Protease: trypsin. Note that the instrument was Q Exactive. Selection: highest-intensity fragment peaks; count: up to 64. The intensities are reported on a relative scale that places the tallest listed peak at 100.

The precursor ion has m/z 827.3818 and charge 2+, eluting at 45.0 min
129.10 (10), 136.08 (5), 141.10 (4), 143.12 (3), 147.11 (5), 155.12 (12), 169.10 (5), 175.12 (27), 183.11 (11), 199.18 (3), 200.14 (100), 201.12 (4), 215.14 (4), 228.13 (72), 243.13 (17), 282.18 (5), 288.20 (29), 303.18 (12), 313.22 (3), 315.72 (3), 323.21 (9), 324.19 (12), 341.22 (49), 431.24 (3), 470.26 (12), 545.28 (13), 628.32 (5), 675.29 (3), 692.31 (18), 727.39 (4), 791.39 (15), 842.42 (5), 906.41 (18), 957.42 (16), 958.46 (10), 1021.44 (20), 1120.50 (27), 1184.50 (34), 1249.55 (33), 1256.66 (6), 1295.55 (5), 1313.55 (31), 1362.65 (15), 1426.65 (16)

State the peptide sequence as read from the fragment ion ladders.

Precursor neutral mass is 1652.749 Da (m/z 827.3818, charge state 2+).

Here is the y series, read from the C-terminus and starting from water plus a proton (19.018):
y1 175.12: +156.10 = R
y2 303.18: +128.06 = Q
y3 431.24: +128.06 = Q
y4 545.28: +114.04 = N
y5 692.31: +147.03 = M(+15.99)
y6 791.39: +99.08 = V
y7 906.41: +115.02 = D
y8 1021.44: +115.03 = D
y9 1184.50: +163.06 = Y
y10 1313.55: +129.05 = E
y11 1426.65: +113.10 = L/I
Difference between MH+ and the last y ion: 227.11 = a gap that this step does not resolve

b ions, from the N-terminus, starting at a proton (1.007):
b2 228.13: +227.12 = a gap that may be A + R, or L/I + N, or Q + V (this step gives no order)
b3 341.22: +113.09 = L/I
b4 470.26: +129.04 = E

Sequence with mass gaps: [gap 227.12]LEYDDVM(ox)NQQR. Any L could be I.

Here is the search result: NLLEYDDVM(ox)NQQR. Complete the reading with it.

227.12 Da is NL, whose residues add up to 227.127.
The peptide's calculated mass is 1652.746 Da.

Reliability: 99%
Annotation:
136.08 Y immonium
175.12 y1
200.14 a2
215.14 internal LE-CO
228.13 b2
243.13 internal LE
303.18 y2
313.22 a3
323.21 b3-H2O
324.19 b3-NH3
341.22 b3
431.24 y3
470.26 b4
545.28 y4
675.29 y5-NH3
692.31 y5
727.39 y6-CH4SO
791.39 y6
842.42 y7-CH4SO
906.41 y7
1021.44 y8
1120.50 y9-CH4SO
1184.50 y9
1249.55 y10-CH4SO
1295.55 y10-H2O
1313.55 y10
1426.65 y11